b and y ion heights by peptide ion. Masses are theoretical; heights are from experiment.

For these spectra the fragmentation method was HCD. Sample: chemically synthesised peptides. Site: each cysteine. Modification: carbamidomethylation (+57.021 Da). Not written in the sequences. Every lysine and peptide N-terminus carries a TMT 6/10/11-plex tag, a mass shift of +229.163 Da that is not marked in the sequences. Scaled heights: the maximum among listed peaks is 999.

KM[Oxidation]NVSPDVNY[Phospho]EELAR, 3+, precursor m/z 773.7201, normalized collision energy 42
175.119 999 y1
246.156 320 y2
294.218 190 b1++
359.240 490 y3
367.735 40 b2++
424.757 300 b3++
474.291 120 b4++
488.283 330 y4
517.807 150 b5++
587.428 220 b1
617.325 190 y5
623.847 330 b7++
673.381 80 b8++
730.403 130 b9++
860.355 110 y6
974.398 230 y7
1073.466 390 y8
1188.493 160 y9
1285.546 220 y10
1372.578 50 y11
1471.646 30 y12

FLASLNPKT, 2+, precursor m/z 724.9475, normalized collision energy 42
377.239 789 b1
477.323 80 y2
490.323 539 b2
561.360 500 b3
574.376 999 y3
648.392 649 b4
665.418 60 b8++
688.419 250 y4
761.476 230 b5
801.503 60 y5
875.519 410 b6
888.535 120 y6
959.572 100 y7
1072.656 90 y8

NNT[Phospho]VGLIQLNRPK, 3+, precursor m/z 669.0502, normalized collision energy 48
237.168 30 y2++
344.213 519 b1
372.240 30 y4++
376.276 549 y1
428.782 20 y5++
458.256 290 b2
473.328 999 y2
549.353 20 y7++
629.430 30 y3
634.406 30 y9++
683.940 30 y10++
743.473 40 y4
795.360 40 b5
856.557 50 y5
908.444 20 b6
984.615 60 y6
1097.699 50 y7
1210.783 40 y8
1267.805 120 y9
1366.873 40 y10

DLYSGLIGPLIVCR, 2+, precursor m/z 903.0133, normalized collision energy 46
175.119 340 y1
335.150 70 y2
345.197 999 b1
434.218 70 y3
458.281 310 b2
547.302 40 y4
621.345 340 b3
708.377 140 b4
757.439 50 y6
765.398 440 b5
814.460 80 y7
878.482 360 b6
927.544 30 y8
991.566 60 b7
1048.588 140 b8
1097.650 30 y10
1184.682 40 y11
1347.745 30 y12
1460.829 40 y13

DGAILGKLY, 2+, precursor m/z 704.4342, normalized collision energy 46
345.197 280 b1
402.219 340 b2
473.256 999 b3
557.355 50 b7++
586.340 450 b4
652.423 50 y3
699.424 150 b5
709.445 110 y4
756.445 90 b6
822.529 60 y5
935.613 10 y6
1063.671 20 y8

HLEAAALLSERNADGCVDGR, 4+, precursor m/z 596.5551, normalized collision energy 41
175.119 100 y1
184.118 50 b1++
232.140 899 y2
240.660 80 b2++
305.182 589 b3++
340.700 999 b4++
347.167 100 y3
367.229 809 b1
376.219 330 b5++
411.737 80 b6++
446.236 50 y4
480.313 260 b2
560.252 70 y10++
606.266 30 y5
609.356 310 b3
624.773 30 y11++
663.288 360 y6
668.289 260 y12++
680.393 240 b4
724.831 310 y13++
751.430 220 b5
778.315 60 y7
781.373 140 y14++
816.892 110 y15++
822.467 200 b6
849.352 40 y8
852.410 40 y16++
887.929 30 y17++
935.551 30 b7
963.395 60 y9

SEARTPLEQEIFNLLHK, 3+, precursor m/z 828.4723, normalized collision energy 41
257.171 190 y2++
313.713 20 y3++
317.202 110 b1
337.195 70 b4++
376.276 999 y1
436.245 20 b6++
446.245 220 b2
492.787 30 b7++
513.335 639 y2
517.282 110 b3
557.309 160 b8++
621.338 250 b9++
626.419 170 y3
673.383 110 b4
685.859 500 b10++
739.503 40 y4
742.401 150 b11++
774.431 30 b5
815.936 60 b12++
853.546 50 y5
872.957 80 b13++
984.568 30 b7
1000.614 40 y6
1113.610 110 b8
1241.669 40 b9
1370.711 110 b10

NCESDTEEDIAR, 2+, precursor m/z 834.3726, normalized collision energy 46
175.119 999 y1
246.156 180 y2
344.213 310 b1
359.240 829 y3
474.267 160 y4
504.244 180 b2
603.310 120 y5
633.286 240 b3
720.318 110 b4
732.352 40 y6
833.400 200 y7
835.345 380 b5
936.393 70 b6
948.427 20 y8
1035.459 40 y9
1065.436 60 b7
1164.501 10 y10
1194.478 20 b8
1309.505 60 b9

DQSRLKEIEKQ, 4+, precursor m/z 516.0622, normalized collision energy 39
147.076 250 y1
345.197 999 b1
358.698 250 b4++
439.263 500 b7+++
473.256 333 b2
504.334 583 y2
519.972 250 b9+++
530.331 166 y9+++
560.288 166 b3
573.017 583 y10+++
616.884 166 y6++
633.377 416 y3
673.426 166 y7++
746.461 166 y4
875.504 416 y5

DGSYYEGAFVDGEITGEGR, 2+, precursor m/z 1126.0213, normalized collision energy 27
175.119 40 y1
232.140 200 y2
345.197 280 b1
402.219 40 b2
418.204 40 y4
489.251 100 b3
519.252 70 y5
632.336 120 y6
652.314 150 b4
815.377 140 b5
818.400 999 y8
933.427 80 y9
944.420 250 b6
1001.441 80 b7
1032.496 60 y10
1072.479 160 b8
1179.564 80 y11
1219.547 80 b9
1250.601 30 y12
1307.623 170 y13
1318.615 50 b10
1433.642 390 b11
1436.665 40 y14
1599.729 40 y15
1619.706 30 b13
1732.790 20 b14

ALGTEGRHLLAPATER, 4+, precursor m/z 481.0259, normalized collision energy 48
175.119 569 y1
287.153 100 y5++
301.207 380 b1
304.162 70 y2
351.200 30 b8+++
405.209 240 y3
414.291 200 b2
435.756 10 y8++
450.268 60 b11+++
457.766 999 b7++
471.313 190 b3
476.246 509 y4
504.285 40 y9++
526.296 310 b8++
572.361 120 b4
573.299 430 y5
582.838 100 b9++
639.380 40 b10++
644.336 100 y6
701.403 140 b5
754.402 10 y14++
757.420 50 y7
758.425 120 b6
870.504 20 y8
914.526 50 b7
1007.563 10 y9

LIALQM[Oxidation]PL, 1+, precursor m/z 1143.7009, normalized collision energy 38
229.155 130 y2
343.254 719 b1
376.190 20 y3
456.338 649 b2
527.375 999 b3
640.460 639 b4
768.518 589 b5
915.553 10 b6

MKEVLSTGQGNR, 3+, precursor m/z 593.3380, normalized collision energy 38
175.119 430 y1
289.162 20 y2
346.183 60 y3
359.738 130 b2++
361.211 130 b1
424.259 999 b3++
473.793 689 b4++
530.335 509 b5++
531.263 140 y5
573.852 310 b6++
624.375 160 b7++
632.311 140 y6
652.886 200 b8++
709.402 180 y11++
716.915 150 b9++
719.343 360 y7
745.426 100 b10++
802.448 230 b11++
832.427 280 y8
847.511 30 b3
931.496 130 y9
946.580 30 b4
1059.664 30 b5
1060.538 60 y10